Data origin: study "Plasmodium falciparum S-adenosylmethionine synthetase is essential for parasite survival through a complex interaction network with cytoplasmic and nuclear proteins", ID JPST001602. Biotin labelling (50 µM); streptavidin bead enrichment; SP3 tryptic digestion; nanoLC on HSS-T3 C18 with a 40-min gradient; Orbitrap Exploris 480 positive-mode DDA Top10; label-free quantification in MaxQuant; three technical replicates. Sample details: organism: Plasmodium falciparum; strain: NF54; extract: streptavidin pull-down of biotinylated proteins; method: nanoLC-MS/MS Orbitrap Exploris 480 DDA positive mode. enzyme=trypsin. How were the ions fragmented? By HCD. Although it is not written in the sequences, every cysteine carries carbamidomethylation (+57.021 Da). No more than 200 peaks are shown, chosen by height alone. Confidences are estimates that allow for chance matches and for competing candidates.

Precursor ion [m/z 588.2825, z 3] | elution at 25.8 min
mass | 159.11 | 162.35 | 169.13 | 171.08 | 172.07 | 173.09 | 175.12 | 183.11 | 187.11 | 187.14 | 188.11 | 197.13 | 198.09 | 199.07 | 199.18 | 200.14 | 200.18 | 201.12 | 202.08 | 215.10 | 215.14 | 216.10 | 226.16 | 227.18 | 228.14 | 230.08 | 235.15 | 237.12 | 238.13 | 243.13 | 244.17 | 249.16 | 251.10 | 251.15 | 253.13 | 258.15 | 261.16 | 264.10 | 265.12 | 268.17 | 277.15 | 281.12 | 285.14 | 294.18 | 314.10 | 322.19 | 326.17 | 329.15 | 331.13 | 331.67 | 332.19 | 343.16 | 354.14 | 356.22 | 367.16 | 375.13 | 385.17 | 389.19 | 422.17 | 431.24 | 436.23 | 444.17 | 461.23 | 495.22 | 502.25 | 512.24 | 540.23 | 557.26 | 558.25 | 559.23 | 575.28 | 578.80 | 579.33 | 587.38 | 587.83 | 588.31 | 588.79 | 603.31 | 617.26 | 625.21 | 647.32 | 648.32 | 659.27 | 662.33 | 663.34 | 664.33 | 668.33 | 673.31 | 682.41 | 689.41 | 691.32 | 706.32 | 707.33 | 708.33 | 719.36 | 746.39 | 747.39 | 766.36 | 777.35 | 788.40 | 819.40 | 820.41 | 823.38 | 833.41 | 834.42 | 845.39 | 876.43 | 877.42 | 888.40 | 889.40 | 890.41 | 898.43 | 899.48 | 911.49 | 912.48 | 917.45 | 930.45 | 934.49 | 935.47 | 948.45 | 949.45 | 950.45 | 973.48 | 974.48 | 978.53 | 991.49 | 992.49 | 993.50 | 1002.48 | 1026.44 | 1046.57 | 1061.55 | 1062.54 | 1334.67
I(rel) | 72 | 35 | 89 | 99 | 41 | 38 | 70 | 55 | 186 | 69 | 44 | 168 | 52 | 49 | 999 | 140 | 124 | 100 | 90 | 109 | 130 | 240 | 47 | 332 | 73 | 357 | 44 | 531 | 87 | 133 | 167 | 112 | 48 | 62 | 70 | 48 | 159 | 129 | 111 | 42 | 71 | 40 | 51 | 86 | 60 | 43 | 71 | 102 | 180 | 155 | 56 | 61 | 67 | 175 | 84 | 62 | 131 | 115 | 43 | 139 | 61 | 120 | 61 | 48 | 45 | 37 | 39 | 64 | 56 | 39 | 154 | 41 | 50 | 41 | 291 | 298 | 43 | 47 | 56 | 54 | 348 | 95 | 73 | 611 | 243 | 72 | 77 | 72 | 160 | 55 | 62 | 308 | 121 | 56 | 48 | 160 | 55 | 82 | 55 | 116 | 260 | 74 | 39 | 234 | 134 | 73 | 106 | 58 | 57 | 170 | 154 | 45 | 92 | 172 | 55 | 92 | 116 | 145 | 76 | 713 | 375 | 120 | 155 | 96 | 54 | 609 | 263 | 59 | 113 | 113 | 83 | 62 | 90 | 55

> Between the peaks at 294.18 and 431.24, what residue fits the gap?
gap=137.06; residue=histidine (H); residue mass=137.06

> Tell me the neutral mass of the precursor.
A neutral mass of 1761.826 Da follows from (m/z − 1.00728) × 3.

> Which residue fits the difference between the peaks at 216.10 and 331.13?
The gap is 115.03, which matches aspartate (D), residue mass 115.03.

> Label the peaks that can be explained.
294.18 y2, 431.24 y3, 647.32 y5, 746.39 y6, 833.41 y7, 991.49 y9, 216.10 b2, 331.13 b3, 659.27 b6, 277.15 y2-NH3, 917.45 y8-NH3, 973.48 y9-H2O, 198.09 b2-H2O, 199.07 b2-NH3, 314.10 b3-NH3, 188.11 a2, 648.32 y5 isotope, 747.39 y6 isotope, 834.42 y7 isotope, 974.48 y9-H2O isotope, 992.49 y9 isotope, 993.50 y9 2nd isotope

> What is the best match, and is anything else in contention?
#1 TNDVDNIGTSVSEHFK (prob. 0.99)
Probable second peptide in the scan: IIEIMNEANK, charge 2, m/z 587.81; its peaks: 227.18 b2, 261.16 y2, 332.19 y3, 356.22 b3, 461.23 y4, 575.28 y5, 706.32 y6, 819.40 y7, 948.45 y8